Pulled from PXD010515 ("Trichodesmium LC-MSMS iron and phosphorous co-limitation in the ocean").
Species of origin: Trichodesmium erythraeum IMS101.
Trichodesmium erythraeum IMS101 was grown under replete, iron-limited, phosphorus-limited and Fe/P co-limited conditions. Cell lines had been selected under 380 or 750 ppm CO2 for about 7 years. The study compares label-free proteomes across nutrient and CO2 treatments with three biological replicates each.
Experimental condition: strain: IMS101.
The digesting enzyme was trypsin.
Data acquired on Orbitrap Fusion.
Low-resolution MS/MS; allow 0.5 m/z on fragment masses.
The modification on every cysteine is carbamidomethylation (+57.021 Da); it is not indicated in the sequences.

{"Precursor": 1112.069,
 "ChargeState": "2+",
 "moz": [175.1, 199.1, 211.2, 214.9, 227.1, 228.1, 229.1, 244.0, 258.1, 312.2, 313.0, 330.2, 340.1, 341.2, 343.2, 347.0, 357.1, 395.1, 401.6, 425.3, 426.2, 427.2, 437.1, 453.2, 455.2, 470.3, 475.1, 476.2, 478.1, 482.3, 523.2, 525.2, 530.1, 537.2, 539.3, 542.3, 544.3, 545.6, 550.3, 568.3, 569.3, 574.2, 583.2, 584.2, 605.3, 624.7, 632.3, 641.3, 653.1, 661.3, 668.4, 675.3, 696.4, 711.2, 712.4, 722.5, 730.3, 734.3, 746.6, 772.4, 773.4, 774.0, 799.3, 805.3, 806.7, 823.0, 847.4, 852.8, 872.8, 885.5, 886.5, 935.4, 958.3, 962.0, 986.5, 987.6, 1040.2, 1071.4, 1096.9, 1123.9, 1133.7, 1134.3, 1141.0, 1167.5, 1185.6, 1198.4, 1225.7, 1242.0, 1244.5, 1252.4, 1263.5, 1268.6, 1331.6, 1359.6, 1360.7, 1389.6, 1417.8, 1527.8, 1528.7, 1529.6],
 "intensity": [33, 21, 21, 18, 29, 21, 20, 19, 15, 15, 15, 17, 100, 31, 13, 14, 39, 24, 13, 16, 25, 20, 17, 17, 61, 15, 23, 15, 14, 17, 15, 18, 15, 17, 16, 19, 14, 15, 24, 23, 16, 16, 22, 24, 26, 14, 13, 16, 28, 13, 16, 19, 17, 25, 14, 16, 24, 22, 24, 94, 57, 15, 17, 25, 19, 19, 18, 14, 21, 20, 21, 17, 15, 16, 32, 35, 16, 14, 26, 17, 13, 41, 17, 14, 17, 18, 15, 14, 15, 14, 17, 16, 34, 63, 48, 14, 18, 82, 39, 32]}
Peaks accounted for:
m/z 175.1: y1 +R
m/z 347.0: y3 +GD
m/z 574.2: y5 +NI
m/z 675.3: y6 +T
m/z 772.4: y7 +P
m/z 885.5: y8 +L
m/z 986.5: y9 +T
m/z 1359.6: y12 +PEF
m/z 1527.8: y14 +PA
m/z 211.2: b2 +LP
m/z 340.1: b3 +E
m/z 453.2: b4 +L
m/z 568.3: b5 +D
m/z 696.4: b6 +Q
m/z 330.2: y3-NH3
m/z 550.3: b5-H2O
m/z 847.4: b8-NH3
m/z 312.2: a3
m/z 425.3: a4
m/z 668.4: a6
m/z 773.4: y7 isotope
m/z 1360.7: y12 isotope
m/z 1528.7: y14 isotope
Candidate: LPELDQPAPEFTLPTNIGDR
Confidence: 0.99
Not ruled out: nothing close
Calculated monoisotopic mass: 2222.1219 Da
Bonds covered: 13 of 19
Order taken from the database: L1-P2, P7-A8, P9-F11, N16-I17, G18-D19